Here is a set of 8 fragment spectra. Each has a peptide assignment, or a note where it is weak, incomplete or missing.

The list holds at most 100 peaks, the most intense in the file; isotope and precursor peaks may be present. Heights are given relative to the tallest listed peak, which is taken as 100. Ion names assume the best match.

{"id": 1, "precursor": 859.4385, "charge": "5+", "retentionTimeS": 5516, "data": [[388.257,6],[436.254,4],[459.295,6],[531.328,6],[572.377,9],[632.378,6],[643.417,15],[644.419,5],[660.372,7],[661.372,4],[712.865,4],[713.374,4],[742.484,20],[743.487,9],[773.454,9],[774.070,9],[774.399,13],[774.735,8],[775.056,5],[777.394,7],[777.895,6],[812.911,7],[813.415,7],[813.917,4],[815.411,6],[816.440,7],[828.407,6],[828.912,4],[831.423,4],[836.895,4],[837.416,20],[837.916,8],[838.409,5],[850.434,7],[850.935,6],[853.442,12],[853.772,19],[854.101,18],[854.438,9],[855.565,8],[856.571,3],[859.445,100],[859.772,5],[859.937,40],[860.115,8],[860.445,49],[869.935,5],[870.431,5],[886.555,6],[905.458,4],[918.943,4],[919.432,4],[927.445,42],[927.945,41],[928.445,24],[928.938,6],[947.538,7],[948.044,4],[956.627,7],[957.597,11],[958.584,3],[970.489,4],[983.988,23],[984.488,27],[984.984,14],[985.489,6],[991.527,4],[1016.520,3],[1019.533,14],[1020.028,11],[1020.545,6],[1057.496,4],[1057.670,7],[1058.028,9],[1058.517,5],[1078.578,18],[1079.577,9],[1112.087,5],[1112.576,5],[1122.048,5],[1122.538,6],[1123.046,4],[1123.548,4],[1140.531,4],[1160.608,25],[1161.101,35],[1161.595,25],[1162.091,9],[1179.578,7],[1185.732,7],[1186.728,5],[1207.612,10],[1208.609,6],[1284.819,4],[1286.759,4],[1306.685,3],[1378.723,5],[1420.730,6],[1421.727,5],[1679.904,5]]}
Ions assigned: no assignments
Suggested sequence: no peptide assigned
Precursor neutral mass: 4292.156 Da

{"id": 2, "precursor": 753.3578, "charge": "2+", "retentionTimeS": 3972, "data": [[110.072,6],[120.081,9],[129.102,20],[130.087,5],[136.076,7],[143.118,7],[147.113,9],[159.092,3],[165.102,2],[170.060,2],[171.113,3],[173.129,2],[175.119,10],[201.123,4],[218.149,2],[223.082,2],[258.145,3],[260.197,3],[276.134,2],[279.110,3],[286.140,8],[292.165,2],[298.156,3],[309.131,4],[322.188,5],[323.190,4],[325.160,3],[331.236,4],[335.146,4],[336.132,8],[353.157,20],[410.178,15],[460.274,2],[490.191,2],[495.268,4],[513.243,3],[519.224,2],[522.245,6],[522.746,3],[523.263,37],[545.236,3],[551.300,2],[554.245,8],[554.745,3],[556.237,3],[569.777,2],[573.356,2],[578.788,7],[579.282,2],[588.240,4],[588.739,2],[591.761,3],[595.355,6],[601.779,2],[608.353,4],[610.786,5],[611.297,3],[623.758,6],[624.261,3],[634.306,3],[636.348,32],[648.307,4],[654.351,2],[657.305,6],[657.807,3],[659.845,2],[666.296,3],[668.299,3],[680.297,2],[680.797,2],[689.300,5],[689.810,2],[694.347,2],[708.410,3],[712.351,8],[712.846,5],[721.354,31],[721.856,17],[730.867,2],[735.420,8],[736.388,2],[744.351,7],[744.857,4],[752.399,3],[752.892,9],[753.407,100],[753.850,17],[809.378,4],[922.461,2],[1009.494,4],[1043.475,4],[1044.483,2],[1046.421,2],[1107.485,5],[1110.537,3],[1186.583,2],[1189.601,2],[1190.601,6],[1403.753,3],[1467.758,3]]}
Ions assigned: 147.11 y1, 260.20 y2, 331.24 y3, 460.27 y4, 573.36 y5, 1107.49 y9, 554.25 y9(2+), 610.79 y10(2+), 668.30 y11(2+), 171.11 b2, 286.14 b3, 1046.42 b9, 588.24 b10(2+), 623.76 b11(2+), 680.30 b12(2+), 129.10 y1-18, 130.09 y1-17, 809.38 y7-64, 522.25 y9-64(2+), 545.24 y9-18(2+), 578.79 y10-64(2+), 601.78 y10-18(2+), 143.12 a2, 258.15 a3, 721.35 p-64(2+), 744.35 p-18(2+), 110.07 H immonium, 522.75 y9-64(2+) isotope, 554.75 y9(2+) isotope, 588.74 b10(2+) isotope, 624.26 b11(2+) isotope, 680.80 b12(2+) isotope, 721.86 p-64(2+) isotope, 744.86 p-18(2+) isotope
Suggested sequence: AVDIPHM(+15.99)DIEALK + a potassium ion in place of a proton (+37.956 Da) (site open) (90%)
Precursor neutral mass: 1504.701 Da

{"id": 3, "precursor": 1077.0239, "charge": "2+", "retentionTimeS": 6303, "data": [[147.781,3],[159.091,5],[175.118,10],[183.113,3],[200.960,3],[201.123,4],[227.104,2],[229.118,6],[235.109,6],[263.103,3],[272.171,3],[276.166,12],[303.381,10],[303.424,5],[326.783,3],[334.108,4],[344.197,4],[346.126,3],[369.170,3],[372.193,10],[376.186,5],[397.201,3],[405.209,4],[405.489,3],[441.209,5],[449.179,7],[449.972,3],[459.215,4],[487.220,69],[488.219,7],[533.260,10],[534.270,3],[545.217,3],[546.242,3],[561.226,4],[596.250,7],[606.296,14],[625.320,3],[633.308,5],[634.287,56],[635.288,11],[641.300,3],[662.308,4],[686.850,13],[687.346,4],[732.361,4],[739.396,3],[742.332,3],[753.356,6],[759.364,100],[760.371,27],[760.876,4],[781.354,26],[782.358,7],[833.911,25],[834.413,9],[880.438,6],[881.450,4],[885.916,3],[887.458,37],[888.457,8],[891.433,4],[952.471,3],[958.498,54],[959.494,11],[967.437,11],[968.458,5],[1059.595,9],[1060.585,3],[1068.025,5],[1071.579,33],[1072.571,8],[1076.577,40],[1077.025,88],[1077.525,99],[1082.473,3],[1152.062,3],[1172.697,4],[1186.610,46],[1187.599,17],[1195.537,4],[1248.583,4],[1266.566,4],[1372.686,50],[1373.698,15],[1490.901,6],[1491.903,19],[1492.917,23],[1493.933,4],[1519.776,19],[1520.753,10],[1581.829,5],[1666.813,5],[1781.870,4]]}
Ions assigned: 175.12 y1, 276.17 y2, 405.21 y3, 533.26 y4, 662.31 y5, 759.36 y6, 887.46 y7, 958.50 y8, 1071.58 y9, 1186.61 y10, 1372.69 y11, 686.85 y11(2+), 1519.78 y12, 1666.81 y13, 833.91 y13(2+), 1781.87 y14, 891.43 y14(2+), 372.19 b3, 487.22 b4, 634.29 b5, 781.35 b6, 967.44 b7, 1082.47 b8, 1195.54 b9, 1266.57 b10, 742.33 y6-17, 1248.58 b10-18, 344.20 a3, 606.30 a5, 753.36 a6, 1068.03 p-18(2+), 1077.03 p(2+), 201.12 internal-LD-28, 227.10 internal-PE, 229.12 internal-LD, 235.11 internal-DF-28, 263.10 internal-DF, 376.19 internal-FLD, 449.18 internal-FWD, 596.25 internal-DFFW, 159.09 W immonium, 488.22 b4 isotope, 635.29 b5 isotope, 687.35 y11(2+) isotope, 760.37 y6 isotope, 782.36 b6 isotope, 834.41 y13(2+) isotope, 888.46 y7 isotope, 959.49 y8 isotope, 1077.53 p(2+) isotope, 1373.70 y11 isotope
Suggested sequence: (-18.01)-EFLDFFWDIAKPEQETR (75%)
Precursor neutral mass: 2152.033 Da

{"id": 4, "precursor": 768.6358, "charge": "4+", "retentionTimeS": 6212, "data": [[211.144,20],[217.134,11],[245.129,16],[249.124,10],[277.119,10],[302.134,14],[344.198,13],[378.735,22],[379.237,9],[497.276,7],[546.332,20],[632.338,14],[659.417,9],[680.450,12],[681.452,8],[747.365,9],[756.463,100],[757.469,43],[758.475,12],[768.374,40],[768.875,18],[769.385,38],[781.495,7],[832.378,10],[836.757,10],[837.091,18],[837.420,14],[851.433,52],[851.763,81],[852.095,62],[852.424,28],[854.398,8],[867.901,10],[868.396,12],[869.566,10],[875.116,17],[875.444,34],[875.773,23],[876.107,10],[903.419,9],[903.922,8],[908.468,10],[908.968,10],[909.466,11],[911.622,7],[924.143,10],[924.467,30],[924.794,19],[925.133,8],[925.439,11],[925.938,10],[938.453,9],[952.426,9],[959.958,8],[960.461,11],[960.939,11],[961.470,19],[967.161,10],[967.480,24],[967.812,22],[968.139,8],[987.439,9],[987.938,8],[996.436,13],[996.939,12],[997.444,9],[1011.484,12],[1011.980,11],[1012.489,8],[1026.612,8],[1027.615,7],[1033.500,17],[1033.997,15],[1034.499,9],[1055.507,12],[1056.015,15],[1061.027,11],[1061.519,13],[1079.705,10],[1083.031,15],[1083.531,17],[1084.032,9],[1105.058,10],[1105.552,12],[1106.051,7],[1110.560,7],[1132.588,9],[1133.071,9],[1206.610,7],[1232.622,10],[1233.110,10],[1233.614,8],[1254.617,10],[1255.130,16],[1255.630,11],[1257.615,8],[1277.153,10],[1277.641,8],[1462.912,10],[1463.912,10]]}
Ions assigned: 632.34 y5, 747.37 y6, 854.40 y15(2+), 925.44 y17(2+), 1055.51 y19(2+), 1105.06 y20(2+), 302.13 b3, 925.94 y17(2+) isotope, 1056.02 y19(2+) isotope, 1105.55 y20(2+) isotope, 1106.05 y20(2+) 2nd isotope
Suggested sequence: TAEFAPFVVFIAAPTITPGLNEDESLQR + a potassium ion in place of a proton (+37.956 Da) (site open) (40%)
Precursor neutral mass: 3070.514 Da

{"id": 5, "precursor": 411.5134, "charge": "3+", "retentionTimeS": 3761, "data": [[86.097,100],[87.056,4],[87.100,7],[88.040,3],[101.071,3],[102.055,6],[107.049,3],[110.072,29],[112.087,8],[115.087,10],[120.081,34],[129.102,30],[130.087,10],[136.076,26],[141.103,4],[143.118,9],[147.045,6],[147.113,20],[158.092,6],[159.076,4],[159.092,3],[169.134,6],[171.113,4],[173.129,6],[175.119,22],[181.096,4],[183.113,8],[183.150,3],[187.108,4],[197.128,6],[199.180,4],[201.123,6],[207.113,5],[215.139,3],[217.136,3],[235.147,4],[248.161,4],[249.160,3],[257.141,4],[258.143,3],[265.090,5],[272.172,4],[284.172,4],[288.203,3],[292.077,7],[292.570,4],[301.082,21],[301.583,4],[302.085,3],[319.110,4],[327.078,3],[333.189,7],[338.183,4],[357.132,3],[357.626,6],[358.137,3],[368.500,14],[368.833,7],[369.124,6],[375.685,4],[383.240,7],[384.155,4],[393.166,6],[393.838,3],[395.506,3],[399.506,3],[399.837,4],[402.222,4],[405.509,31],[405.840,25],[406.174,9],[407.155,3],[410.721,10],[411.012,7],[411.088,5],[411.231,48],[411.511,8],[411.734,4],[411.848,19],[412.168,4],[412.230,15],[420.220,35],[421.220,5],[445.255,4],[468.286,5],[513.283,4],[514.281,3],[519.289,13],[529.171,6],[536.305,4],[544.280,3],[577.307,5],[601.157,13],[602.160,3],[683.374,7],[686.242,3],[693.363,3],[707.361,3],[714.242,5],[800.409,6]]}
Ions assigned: 175.12 y1, 333.19 y3, 420.22 y4, 519.29 y5, 368.50 y10(3+), 601.16 b5, 714.24 b6, 158.09 y1-17, 102.06 a1, 159.08 a2, 686.24 a6, 405.51 p-18(3+), 411.51 p(3+), 86.10 L/I immonium, 87.06 N immonium, 112.09 R-17 immonium, 120.08 F immonium, 87.10 L/I immonium isotope, 368.83 y10(3+) isotope, 405.84 p-18(3+) isotope, 406.17 p-18(3+) 2nd isotope, 421.22 y4 isotope, 602.16 b5 isotope
Suggested sequence: EGNFDIVSGTR, carrying a calcium ion in place of two protons (+37.947 Da) at an undetermined site (90%)
Precursor neutral mass: 1231.518 Da

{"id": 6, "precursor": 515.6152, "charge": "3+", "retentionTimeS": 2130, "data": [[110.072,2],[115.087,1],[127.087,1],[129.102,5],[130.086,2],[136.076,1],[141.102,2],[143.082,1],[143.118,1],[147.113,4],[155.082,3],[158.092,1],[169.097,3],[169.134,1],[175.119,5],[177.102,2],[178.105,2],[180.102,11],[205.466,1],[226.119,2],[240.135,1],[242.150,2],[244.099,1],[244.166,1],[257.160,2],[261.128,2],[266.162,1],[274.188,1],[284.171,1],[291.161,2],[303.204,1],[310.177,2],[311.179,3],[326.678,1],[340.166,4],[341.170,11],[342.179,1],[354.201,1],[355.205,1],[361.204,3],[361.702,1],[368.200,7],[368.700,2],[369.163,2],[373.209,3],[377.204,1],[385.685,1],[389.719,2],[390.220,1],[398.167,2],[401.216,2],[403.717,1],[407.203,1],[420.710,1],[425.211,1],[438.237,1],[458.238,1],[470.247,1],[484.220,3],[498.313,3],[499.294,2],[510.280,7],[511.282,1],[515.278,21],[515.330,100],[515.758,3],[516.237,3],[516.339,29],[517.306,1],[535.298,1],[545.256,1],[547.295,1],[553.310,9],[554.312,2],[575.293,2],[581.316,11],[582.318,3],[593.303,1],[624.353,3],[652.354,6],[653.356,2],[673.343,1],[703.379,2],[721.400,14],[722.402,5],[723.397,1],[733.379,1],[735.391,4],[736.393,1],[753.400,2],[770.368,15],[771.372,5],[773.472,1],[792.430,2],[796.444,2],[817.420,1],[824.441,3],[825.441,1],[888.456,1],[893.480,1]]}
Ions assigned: 147.11 y1, 284.17 y2, 553.31 y5, 624.35 y6, 721.40 y7, 361.20 y7(2+), 792.43 y8, 893.48 y9, 510.28 b5, 581.32 b6, 291.16 b6(2+), 652.35 b7, 326.68 b7(2+), 753.40 b8, 377.20 b8(2+), 824.44 b9, 129.10 y1-18, 130.09 y1-17, 266.16 y2-18, 535.30 y5-18, 438.24 y9-18(2+), 735.39 b8-18, 368.20 b8-18(2+), 403.72 b9-18(2+), 796.44 a9, 226.12 internal-GAP, 240.14 internal-APA, 407.20 internal-PTAH, 575.29 internal-PAPTAH, 110.07 H immonium, 361.70 y7(2+) isotope, 368.70 b8-18(2+) isotope, 511.28 b5 isotope, 554.31 y5 isotope, 582.32 b6 isotope, 653.36 b7 isotope, 722.40 y7 isotope, 736.39 b8-18 isotope, 825.44 b9 isotope
Suggested sequence: (+57.02)-RGAPAAATAPAPTAHK (40%)
Precursor neutral mass: 1543.824 Da

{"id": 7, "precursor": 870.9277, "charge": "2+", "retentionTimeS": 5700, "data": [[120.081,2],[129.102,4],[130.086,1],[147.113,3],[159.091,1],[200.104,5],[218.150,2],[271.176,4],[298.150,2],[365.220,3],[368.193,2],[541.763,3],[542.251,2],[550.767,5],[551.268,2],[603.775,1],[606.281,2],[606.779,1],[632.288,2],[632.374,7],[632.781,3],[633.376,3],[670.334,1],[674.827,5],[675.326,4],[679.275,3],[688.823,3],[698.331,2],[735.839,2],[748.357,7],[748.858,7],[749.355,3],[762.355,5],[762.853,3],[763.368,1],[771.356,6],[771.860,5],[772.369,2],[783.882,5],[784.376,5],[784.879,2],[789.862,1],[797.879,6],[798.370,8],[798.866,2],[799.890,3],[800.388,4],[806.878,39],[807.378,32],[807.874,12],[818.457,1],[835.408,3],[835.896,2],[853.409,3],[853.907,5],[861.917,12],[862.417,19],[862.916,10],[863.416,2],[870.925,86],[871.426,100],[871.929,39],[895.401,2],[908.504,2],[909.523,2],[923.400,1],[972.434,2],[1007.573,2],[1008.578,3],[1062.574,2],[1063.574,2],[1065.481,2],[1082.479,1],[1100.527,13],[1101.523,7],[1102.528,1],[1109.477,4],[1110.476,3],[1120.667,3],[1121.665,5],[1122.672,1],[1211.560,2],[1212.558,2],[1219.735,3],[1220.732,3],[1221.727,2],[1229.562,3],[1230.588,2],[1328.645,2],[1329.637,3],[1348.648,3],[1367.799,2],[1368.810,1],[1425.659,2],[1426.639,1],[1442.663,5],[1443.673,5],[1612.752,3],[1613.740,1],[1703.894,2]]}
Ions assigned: 147.11 y1, 218.15 y2, 365.22 y3, 632.37 y6, 818.46 y7, 1062.57 y9, 1229.56 y10, 1328.65 y11, 1442.66 y12, 799.89 y14(2+), 835.41 y15(2+), 200.10 b3, 679.28 b7, 923.40 b9, 1109.48 b10, 129.10 y1-18, 130.09 y1-17, 1211.56 y10-18, 606.28 y10-18(2+), 1425.66 y12-17, 895.40 a9, 861.92 p-18(2+), 862.42 p-17(2+), 870.93 p(2+), 120.08 F immonium, 159.09 W immonium, 606.78 y10-18(2+) isotope, 633.38 y6 isotope, 800.39 y14(2+) isotope, 862.92 p-17(2+) isotope, 863.42 p-17(2+) 2nd isotope, 871.43 p(2+) isotope, 871.93 p(2+) 2nd isotope, 1063.57 y9 isotope, 1110.48 b10 isotope, 1212.56 y10-18 isotope, 1329.64 y11 isotope, 1443.67 y12 isotope
Suggested sequence: AAGVNVEPFWPGLFAK, carrying a calcium ion in place of two protons (+37.947 Da) at an undetermined site (90%)
Precursor neutral mass: 1739.841 Da

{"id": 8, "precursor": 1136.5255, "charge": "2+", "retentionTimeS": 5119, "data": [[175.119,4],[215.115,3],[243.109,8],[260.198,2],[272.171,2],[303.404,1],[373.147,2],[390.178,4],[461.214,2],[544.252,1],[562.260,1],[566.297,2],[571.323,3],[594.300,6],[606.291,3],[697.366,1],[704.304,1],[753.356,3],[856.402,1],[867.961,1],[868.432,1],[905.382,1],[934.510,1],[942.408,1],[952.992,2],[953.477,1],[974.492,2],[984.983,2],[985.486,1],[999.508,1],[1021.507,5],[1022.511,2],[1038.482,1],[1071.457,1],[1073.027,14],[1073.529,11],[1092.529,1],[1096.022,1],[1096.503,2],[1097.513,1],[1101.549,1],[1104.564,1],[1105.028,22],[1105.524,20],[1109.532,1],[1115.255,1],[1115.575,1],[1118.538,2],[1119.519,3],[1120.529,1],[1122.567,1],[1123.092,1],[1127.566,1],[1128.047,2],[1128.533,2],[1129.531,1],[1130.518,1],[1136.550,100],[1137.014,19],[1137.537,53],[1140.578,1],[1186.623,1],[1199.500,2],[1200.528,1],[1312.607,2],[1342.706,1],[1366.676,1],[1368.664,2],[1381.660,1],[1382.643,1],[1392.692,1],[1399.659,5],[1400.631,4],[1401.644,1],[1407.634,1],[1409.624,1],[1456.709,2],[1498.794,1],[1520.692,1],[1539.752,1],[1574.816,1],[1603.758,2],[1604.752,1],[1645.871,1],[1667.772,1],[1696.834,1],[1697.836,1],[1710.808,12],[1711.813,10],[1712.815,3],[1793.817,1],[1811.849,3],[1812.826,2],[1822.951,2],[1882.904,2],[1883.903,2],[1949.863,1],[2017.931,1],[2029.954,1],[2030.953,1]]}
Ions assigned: 175.12 y1, 566.30 y4, 942.41 y7, 1071.46 y8, 1199.50 y9, 1312.61 y10, 1710.81 y14, 1811.85 y15, 1882.90 y16, 2029.95 y17, 243.11 b2, 390.18 b3, 461.21 b4, 562.26 b5, 1793.82 y15-18, 373.15 b3-17, 544.25 b5-18, 1399.66 b13-18, 215.12 a2, 1711.81 y14 isotope, 1712.82 y14 2nd isotope, 1883.90 y16 isotope, 2030.95 y17 isotope
Suggested sequence: (+57.02)-NAFATPTISLQESC(+71.04)DYLDR (85%)
Chemical formula: C97H150N26O35S
Calculated mass: 2271.0478 Da
Precursor mass error: -5.0 ppm
Precursor neutral mass: 2271.036 Da

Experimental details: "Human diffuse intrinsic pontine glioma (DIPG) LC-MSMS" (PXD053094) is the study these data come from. The sample was prepared from Homo sapiens. The study examines how H3.3K27M oncohistones drive CREB5/ID1 expression to sustain stem-like states in diffuse intrinsic pontine glioma cells, and how CREB5 cooperates with BRG1. Flag-tag immunoprecipitation coupled with mass spectrometry was used to identify interaction partners of a Flag-tagged bait, compared with an empty-vector control. Experimental condition: material: anti-Flag immunoprecipitate from whole-cell lysate; extract: Flag affinity pull-down, SDS-PAGE gel bands. The protease here was trypsin. Measured on Q Exactive HF (HCD).